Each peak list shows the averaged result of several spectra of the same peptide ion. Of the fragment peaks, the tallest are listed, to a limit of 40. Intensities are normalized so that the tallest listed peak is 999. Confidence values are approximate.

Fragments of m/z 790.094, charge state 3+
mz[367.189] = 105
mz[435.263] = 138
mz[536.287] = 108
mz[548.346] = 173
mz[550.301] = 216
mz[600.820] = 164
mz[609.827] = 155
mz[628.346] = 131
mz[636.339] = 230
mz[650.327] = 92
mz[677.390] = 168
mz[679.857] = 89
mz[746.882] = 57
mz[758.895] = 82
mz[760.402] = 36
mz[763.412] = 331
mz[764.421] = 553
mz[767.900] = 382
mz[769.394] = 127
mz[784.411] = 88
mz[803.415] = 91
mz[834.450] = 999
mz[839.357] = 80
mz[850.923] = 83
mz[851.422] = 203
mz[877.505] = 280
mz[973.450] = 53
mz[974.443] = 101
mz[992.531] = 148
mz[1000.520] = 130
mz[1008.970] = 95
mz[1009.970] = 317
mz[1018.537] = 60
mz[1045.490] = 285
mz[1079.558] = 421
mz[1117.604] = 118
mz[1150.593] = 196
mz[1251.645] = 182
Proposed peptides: {"HLWVGGLAPSVTASDLSELFLR": "99%"}
Monoisotopic mass: 2367.2587 Da; Matched intensity: 77%; Bond coverage: 14 of 21; Residues whose order the peaks leave open: H1-V4, P9-S10, F20-R22
Ion assignments:
mz[367.189] = 105 n/a
mz[435.263] = 138 y3
mz[536.287] = 108 b4
mz[548.346] = 173 y4
mz[550.301] = 216 b11-H2O++
mz[600.820] = 164 b12-H2O++
mz[609.827] = 155 b12++
mz[628.346] = 131 n/a
mz[636.339] = 230 b13-H2O++
mz[650.327] = 92 b6
mz[677.390] = 168 y5
mz[679.857] = 89 b14-H2O++
mz[746.882] = 57 n/a
mz[758.895] = 82 y14-H2O++
mz[760.402] = 36 n/a
mz[763.412] = 331 b7
mz[764.421] = 553 y6
mz[767.900] = 382 y14++
mz[769.394] = 127 n/a
mz[784.411] = 88 precursor-NH3+++
mz[803.415] = 91 y15++
mz[834.450] = 999 b8
mz[839.357] = 80 n/a
mz[850.923] = 83 n/a
mz[851.422] = 203 n/a
mz[877.505] = 280 y7
mz[973.450] = 53 n/a
mz[974.443] = 101 n/a
mz[992.531] = 148 y8
mz[1000.520] = 130 b10-H2O
mz[1008.970] = 95 n/a
mz[1009.970] = 317 n/a
mz[1018.537] = 60 b10
mz[1045.490] = 285 n/a
mz[1079.558] = 421 y9
mz[1117.604] = 118 b11
mz[1150.593] = 196 y10
mz[1251.645] = 182 y11

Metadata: The analysed material came from Zea mays. Which fragmentation method? CID.